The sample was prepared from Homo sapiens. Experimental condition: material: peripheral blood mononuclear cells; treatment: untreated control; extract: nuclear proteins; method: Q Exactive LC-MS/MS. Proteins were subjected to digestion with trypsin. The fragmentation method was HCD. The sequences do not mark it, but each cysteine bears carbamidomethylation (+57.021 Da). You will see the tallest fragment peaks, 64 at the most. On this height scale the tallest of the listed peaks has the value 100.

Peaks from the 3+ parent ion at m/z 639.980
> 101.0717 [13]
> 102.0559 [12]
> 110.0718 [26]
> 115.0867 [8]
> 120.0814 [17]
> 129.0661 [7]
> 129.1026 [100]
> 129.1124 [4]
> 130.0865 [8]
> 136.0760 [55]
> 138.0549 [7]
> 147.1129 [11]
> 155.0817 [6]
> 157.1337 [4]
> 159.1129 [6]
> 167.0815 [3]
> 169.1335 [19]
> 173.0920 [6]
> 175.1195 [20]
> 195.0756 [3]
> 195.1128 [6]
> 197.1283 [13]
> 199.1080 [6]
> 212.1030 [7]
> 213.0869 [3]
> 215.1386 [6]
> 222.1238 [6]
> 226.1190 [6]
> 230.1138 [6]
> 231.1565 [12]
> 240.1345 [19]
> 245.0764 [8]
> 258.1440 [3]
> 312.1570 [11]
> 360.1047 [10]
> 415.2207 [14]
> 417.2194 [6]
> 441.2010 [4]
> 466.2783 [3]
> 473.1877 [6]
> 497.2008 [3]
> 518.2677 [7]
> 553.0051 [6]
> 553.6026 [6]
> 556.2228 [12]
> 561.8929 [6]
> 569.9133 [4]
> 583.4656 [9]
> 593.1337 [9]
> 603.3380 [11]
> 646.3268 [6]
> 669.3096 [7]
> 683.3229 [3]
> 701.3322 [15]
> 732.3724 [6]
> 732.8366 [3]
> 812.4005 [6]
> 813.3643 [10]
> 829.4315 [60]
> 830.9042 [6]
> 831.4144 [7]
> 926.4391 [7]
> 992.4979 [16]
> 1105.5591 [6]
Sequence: KEPVDEDLYPEHYRK (confidence 90%)
Chemical formula: C86H128N22O28
Monoisotopic mass: 1916.9268 Da
Intensity explained: 60%
Bond coverage: 9 of 14
Precursor neutral mass: 1916.918 Da
Peak annotations:
147.1129 → y1
466.2783 → y3
603.3380 → y4
732.3724 → y5
829.4315 → y6
415.2207 → y6^2
992.4979 → y7
732.8366 → y11^2
830.9042 → y13^2
258.1440 → b2
813.3643 → b7
926.4391 → b8
129.1026 → y1-18
130.0865 → y1-17
812.4005 → y6-17
240.1345 → b2-18
312.1570 → int. PVD
360.1047 → int. DED
441.2010 → int. EPVD
473.1877 → int. DEDL
556.2228 → int. PVDED
669.3096 → int. PVDEDL
683.3229 → int. PEHYR
102.0559 → immonium E
110.0718 → immonium H
129.1124 → immonium R
136.0760 → immonium Y